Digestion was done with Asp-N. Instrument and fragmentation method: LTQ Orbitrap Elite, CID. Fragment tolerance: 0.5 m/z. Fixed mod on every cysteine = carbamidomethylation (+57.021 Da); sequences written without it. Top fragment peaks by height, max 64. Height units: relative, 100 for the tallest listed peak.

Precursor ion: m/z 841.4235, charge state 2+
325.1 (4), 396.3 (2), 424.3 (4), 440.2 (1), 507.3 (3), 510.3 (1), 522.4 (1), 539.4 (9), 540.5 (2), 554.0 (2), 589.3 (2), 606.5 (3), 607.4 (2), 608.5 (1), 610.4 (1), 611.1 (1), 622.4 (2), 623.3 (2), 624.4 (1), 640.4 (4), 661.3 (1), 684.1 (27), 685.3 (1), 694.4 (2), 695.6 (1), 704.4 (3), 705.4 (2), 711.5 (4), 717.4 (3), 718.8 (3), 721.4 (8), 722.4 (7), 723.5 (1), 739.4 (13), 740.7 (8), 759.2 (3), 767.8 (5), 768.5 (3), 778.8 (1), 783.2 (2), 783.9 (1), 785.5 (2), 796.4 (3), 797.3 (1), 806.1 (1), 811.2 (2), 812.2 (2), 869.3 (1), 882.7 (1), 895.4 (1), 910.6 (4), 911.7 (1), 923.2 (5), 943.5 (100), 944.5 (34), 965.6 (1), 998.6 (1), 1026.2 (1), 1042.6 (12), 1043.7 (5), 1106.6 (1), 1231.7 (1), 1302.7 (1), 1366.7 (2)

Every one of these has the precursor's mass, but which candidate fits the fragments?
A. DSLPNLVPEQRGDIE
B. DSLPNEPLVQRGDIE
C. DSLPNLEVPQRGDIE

DSLPNLVPEQRGDIE, labeled A.

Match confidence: 0.99
Peaks accounted for: y5 (589.3), b6-18 (622.4), b6 (640.4), y12^2 (684.1), y6 (717.4), b7-18 (721.4), b7 (739.4), y13^2 (740.7), y8 (943.5), y8 M+1 (944.5), y9 (1042.6), y9 M+1 (1043.7)